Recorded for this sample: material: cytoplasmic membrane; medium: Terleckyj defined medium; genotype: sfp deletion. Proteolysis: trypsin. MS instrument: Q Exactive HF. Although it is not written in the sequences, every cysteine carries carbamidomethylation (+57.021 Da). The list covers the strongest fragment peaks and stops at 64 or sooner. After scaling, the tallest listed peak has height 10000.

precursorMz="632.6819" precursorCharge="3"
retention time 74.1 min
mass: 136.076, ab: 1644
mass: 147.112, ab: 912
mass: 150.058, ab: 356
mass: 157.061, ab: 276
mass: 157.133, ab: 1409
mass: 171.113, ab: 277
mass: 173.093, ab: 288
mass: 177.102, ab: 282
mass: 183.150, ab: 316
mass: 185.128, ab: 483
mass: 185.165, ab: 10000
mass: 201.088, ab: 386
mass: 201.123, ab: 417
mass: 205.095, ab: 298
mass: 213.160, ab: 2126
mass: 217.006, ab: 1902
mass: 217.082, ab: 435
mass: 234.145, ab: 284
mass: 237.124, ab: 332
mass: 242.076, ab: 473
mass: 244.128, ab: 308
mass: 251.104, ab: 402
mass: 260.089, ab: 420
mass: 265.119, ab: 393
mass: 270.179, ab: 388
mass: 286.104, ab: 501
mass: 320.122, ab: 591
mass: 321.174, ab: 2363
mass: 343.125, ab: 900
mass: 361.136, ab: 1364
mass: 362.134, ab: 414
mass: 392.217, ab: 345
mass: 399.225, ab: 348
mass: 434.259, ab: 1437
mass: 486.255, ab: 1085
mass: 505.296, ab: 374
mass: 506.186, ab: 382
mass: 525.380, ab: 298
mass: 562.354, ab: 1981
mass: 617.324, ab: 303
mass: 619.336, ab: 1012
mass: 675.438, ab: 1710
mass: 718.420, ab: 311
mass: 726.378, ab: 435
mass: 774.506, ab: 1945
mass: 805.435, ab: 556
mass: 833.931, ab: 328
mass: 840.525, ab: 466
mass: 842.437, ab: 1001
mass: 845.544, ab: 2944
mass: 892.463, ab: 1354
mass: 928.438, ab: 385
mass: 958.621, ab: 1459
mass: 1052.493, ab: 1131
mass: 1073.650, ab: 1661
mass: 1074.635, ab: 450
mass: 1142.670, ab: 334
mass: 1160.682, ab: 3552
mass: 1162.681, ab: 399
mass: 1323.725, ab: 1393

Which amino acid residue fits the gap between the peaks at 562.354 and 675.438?
That is a gap of 113.084, so it matches leucine or isoleucine (L/I) (residue mass 113.084).

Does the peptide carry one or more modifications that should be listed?
No, none to report.

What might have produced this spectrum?
LVGSDTYSDLAVIKISSK
Est. probability: 99%

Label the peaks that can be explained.
147.112 [y1]; 234.145 [y2]; 321.174 [y3]; 434.259 [y4]; 562.354 [y5]; 675.438 [y6]; 774.506 [y7]; 845.544 [y8]; 958.621 [y9]; 1073.650 [y10]; 1160.682 [y11]; 842.437 [y16^2+]; 213.160 [b2]; 270.179 [b3]; 1142.670 [y11-H2O]; 833.931 [y16-NH3^2+]; 185.165 [a2]; 171.113 [int. AV]; 201.123 [int. IS]; 217.082 [int. DT]; 237.124 [int. TY-CO]; 242.076 [int. GSD-H2O]; 244.128 [int. VGS]; 260.089 [int. GSD]; 265.119 [int. TY]; 361.136 [int. GSDT]; 399.225 [int. DLAV]; 136.076 [imm(Y)]
Probably mixed in: ALAETDFVCSSVNIGSTK (3+), giving 185.128 [b2]; 486.255 [b5]; 505.296 [y5]; 619.336 [y6]; 805.435 [y8]; 1052.493 [y10]